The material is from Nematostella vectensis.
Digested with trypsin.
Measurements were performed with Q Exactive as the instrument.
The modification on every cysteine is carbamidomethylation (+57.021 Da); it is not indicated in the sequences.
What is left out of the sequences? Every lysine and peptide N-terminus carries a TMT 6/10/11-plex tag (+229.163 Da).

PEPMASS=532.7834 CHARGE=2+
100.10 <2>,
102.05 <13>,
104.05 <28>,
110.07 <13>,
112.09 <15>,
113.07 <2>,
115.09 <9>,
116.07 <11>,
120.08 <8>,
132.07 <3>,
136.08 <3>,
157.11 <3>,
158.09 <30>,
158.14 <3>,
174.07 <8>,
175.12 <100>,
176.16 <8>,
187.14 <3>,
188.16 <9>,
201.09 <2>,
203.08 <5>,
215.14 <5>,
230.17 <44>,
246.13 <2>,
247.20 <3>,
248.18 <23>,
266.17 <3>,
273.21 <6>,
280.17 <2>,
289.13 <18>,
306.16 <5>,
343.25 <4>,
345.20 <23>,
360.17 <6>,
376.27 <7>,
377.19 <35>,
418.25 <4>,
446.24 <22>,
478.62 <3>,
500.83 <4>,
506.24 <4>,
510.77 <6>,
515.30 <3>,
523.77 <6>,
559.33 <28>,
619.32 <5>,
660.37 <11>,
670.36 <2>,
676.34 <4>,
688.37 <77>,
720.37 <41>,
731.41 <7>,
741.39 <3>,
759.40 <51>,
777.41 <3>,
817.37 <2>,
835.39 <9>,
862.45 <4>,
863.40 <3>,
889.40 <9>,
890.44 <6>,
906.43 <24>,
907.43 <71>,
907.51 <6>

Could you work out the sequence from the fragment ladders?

The precursor appears at m/z 532.7834 with charge 2+; its neutral mass is 1063.552 Da.

y ions, from the C-terminus, starting at water plus a proton (19.018):
y1 175.12: +156.10 = R
y2 306.16: +131.04 = M
y3 377.19: +71.03 = A
y4 506.24: +129.05 = E
y5 619.32: +113.08 = L/I
y6 720.37: +101.05 = T
Going from the last y ion to the whole peptide (MH+): 344.19 = D with the terminal +229.16

Here is the b series, read from the N-terminus and starting from a proton (1.007):
b1 345.20: +344.19 = D with the terminal +229.16
b2 446.24: +101.04 = T
b3 559.33: +113.09 = L/I
b4 688.37: +129.04 = E
b5 759.40: +71.03 = A
b6 890.44: +131.04 = M
Remainder from the last b ion to MH+ minus water: 156.11 = R

The peptide matched here is DTLEAMR; its mass is calculated as 1063.553 Da. The steps do not tell L from I, so the letters chosen there are not shown by the ladders.

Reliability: 99%
Peak labels: 102.05 -> E immonium; 104.05 -> M immonium; 112.09 -> R-NH3 immonium; 157.11 -> y(1)-H2O; 158.09 -> y(1)-NH3; 175.12 -> y(1); 187.14 -> int TL-CO; 201.09 -> int EA; 203.08 -> int AM; 215.14 -> int TL; 230.17 -> whole tag; 289.13 -> y(2)-NH3; 306.16 -> y(2); 345.20 -> b(1); 360.17 -> y(3)-NH3; 377.19 -> y(3); 418.25 -> a(2); 446.24 -> b(2); 506.24 -> y(4); 523.77 -> precursor-H2O++; 559.33 -> b(3); 619.32 -> y(5); 660.37 -> a(4); 670.36 -> b(4)-H2O; 688.37 -> b(4); 720.37 -> y(6); 731.41 -> a(5); 741.39 -> b(5)-H2O; 759.40 -> b(5); 862.45 -> a(6); 890.44 -> b(6)